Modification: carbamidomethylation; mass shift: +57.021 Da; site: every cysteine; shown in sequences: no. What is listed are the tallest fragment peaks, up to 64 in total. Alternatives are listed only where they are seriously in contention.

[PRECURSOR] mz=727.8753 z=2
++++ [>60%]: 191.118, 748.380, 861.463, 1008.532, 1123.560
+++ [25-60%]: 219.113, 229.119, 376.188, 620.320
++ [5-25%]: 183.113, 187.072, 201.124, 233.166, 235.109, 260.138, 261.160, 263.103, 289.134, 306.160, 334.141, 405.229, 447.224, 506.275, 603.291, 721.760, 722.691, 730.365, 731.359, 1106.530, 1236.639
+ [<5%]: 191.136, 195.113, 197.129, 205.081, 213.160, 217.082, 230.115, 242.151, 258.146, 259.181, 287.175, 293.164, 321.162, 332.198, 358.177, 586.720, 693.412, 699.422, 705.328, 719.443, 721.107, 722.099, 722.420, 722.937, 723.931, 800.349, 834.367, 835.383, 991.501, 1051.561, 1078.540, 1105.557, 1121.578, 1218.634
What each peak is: 306.160: y2 +MR, 405.229: y3 +V, 506.275: y4 +T, 620.320: y5 +N, 748.380: y6 +Q, 861.463: y7 +L, 1008.532: y8 +F, 1123.560: y9 +D, 1236.639: y10 +I, 219.113: b2 +AF, 332.198: b3 +I, 447.224: b4 +D, 289.134: y2-NH3, 603.291: y5-NH3, 730.365: y6-H2O, 731.359: y6-NH3, 991.501: y8-NH3, 1105.557: y9-H2O, 1106.530: y9-NH3, 1218.634: y10-H2O, 191.118: a2, 183.113: int. TV-H2O, 201.124: int. TV, 229.119: int. ID, 233.166: int. FI-CO, 235.109: int. DF-CO, 242.151: int. LQ, 261.160: int. FI, 263.103: int. DF, 376.188: int. FID
Putative IDs:
#1 AFIDFLQNTVMR 0.99
Mods: none | Formula: C66H103N17O18S | Monoisotopic mass: 1453.7388 Da | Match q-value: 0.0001 | Measured neutral mass: 1453.736 Da | Order not fixed by the main ion series: A1-F2, M11-R12

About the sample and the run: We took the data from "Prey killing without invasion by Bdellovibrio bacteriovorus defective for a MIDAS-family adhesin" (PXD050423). The sample: organism: Escherichia coli prey with Bdellovibrio bacteriovorus predator; strain: B. bacteriovorus HD100 Δbd0875 on E. coli S17-1; material: empty bdelloplasts enriched by Percoll gradient; genotype: predator deletion of bd0875 (MIDAS adhesin). Digestion protease: trypsin. Tandem mass spectra were obtained on Q Exactive by means of HCD fragmentation.